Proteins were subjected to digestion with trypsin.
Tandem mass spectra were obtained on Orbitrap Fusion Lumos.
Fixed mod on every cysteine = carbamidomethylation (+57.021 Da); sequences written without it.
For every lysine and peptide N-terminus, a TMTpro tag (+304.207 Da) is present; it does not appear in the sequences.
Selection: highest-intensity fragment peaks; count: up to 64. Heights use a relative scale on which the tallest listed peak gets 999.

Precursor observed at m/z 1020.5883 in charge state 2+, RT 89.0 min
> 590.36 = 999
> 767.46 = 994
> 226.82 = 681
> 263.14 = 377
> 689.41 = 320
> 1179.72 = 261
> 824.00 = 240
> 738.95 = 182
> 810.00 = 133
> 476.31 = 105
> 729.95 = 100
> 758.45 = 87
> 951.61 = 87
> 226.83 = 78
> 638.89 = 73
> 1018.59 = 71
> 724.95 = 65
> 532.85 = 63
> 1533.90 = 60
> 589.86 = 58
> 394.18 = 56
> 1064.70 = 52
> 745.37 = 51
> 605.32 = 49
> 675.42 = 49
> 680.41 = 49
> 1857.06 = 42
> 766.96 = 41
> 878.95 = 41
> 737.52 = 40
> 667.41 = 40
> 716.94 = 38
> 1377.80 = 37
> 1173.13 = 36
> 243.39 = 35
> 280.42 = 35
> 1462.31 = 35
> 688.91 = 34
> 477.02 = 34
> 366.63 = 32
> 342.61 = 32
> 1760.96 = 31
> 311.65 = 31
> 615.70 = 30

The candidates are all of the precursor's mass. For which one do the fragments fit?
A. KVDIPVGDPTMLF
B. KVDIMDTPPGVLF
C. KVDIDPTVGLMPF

Which one? C, KVDIDPTVGLMPF. How many b and y ions does each candidate match? 4 for A, 3 for B and 13 for C.

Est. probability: 99%
Peak annotations: b9^2 at 767.46 | y2 at 263.14 | b7^2 at 689.41 | b5 at 1179.72 | b10^2 at 824.00 | b8^2 at 738.95 | b8-H2O^2 at 729.95 | b9-H2O^2 at 758.45 | b3 at 951.61 | b6^2 at 638.89 | b9 at 1533.90 | y3 at 394.18 | b4 at 1064.70 | b7-H2O^2 at 680.41 | b12-H2O at 1857.06 | b1 at 737.52 | b7 at 1377.80